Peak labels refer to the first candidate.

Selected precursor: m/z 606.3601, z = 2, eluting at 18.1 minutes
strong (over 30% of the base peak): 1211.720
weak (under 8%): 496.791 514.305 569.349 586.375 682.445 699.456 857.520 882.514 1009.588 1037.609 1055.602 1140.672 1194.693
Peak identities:
y5: 586.375
y6: 699.456
y9++: 514.305
y10: 1140.672
b10: 1037.609
y5-NH3: 569.349
y6-NH3: 682.445
y8-NH3: 882.514
y9-H2O: 1009.588
p: 1211.720
Best candidate: ALQAEIAALRR
How sure: probable, 90%
Precursor mass error: -7.4 ppm
Explained intensity: 95%
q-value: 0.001
From protein: Centromere protein P (CENPP, Q6IPU0)
Position in protein: 10-20
Taxon: Homo sapiens
Precursor neutral mass: 1210.706 Da

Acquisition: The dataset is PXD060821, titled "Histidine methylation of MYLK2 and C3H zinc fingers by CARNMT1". Organisms in this study: Caenorhabditis elegans and Homo sapiens. The sample: strain: Flp-In T-REx 293 (HEK293-derived). The peptides result from digestion with trypsin. Analysis was carried out on timsTOF Pro.